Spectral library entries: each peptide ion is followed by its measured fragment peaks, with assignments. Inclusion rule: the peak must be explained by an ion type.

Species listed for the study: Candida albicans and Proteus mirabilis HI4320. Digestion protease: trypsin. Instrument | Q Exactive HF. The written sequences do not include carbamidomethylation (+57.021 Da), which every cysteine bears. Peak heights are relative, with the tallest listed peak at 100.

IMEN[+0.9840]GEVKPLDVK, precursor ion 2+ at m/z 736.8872
129.102 55 y1-H2O
130.086 22 y1-NH3
147.112 42 y1
217.136 100 a2
228.170 15 y2-H2O
229.153 3 y2-NH3
245.131 29 b2
246.181 57 y2
284.087 6 internal-EN[+0.9840]G-H2O
286.138 2 internal-GEV
302.097 19 internal-EN[+0.9840]G
326.170 32 internal-PLD
339.239 3 internal-KPL
361.207 11 y3
376.117 4 internal-MEN[+0.9840]
401.165 12 internal-N[+0.9840]GEV
425.239 18 internal-PLDV
431.139 9 internal-EN[+0.9840]GE
454.266 15 internal-EVKP
474.290 3 y4
550.303 4 y10++
553.333 19 y5-H2O
571.344 82 y5
681.428 3 y6-H2O
699.438 18 y6
798.500 10 y7
927.556 2 y8
1082.563 3 y10-NH3
1099.597 15 y10
1210.620 4 y11-H2O
1227.599 3 b11
1228.632 10 y11
Estimated probability: 95%